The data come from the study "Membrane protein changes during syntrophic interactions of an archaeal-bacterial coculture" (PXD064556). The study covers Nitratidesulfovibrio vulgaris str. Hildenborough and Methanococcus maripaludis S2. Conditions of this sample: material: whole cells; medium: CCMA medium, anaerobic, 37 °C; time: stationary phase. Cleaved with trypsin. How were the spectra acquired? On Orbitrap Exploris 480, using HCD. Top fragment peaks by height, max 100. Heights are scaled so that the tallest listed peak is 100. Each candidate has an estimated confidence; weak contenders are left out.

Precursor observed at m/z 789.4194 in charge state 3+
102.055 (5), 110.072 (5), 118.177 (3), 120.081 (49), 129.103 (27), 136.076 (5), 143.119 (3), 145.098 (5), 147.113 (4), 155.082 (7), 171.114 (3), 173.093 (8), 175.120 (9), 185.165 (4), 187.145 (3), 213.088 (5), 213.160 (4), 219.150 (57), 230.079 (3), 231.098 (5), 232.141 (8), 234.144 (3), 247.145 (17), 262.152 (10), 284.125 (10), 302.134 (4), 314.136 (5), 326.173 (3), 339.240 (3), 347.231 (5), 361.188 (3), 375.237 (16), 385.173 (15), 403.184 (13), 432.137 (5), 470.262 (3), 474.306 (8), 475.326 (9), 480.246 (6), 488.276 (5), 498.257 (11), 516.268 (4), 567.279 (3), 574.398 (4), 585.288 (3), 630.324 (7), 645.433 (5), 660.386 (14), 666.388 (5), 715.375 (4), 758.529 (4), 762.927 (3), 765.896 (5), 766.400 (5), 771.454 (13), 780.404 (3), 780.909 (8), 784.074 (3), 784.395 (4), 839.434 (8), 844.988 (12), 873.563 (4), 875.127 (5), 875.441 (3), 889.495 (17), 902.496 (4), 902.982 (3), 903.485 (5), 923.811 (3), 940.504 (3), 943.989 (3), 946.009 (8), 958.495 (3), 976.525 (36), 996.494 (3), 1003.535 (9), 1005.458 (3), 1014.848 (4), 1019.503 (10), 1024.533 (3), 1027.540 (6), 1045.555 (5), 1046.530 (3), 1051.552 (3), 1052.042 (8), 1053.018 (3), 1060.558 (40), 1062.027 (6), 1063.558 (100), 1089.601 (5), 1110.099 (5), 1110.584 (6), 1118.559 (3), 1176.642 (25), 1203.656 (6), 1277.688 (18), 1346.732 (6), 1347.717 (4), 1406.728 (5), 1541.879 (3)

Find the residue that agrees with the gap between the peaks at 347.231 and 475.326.
With a residue mass of 128.095, lysine (K) matches the gap of 128.095.

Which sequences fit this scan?
  FVNDSDFPIKNSEDLAVKLSK, probability 0.99

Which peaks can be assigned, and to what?
102.055 Imm-E, 120.081 Imm-F, 129.103 y1-H2O, 147.113 y1, 219.150 a2, 234.144 y2, 247.145 b2, 339.240 internal-PIK, 347.231 y3, 361.188 b3, 432.137 internal-NDSD, 475.326 y4, 574.398 y5, 645.433 y6, 666.388 y12++, 758.529 y7, 762.927 y14-NH3++, 771.454 y14++, 844.988 y15++, 902.496 y16++, 946.009 y17++, 1003.535 y18++, 1051.552 y19-H2O++, 1052.042 y19-NH3++, 1060.558 y19++, 1089.601 y10, 1110.099 y20++, 1110.584 b20++, 1203.656 y11, 1541.879 y14

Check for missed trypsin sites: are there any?
2 in total, after K10 and K18.

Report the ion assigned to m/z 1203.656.
The annotation at m/z 1203.656 is y11, which stands for the last 11 residues (NSEDLAVKLSK), charge 1+.

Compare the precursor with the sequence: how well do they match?
The calculated m/z comes out at 789.4128, for an error of +8.4 ppm.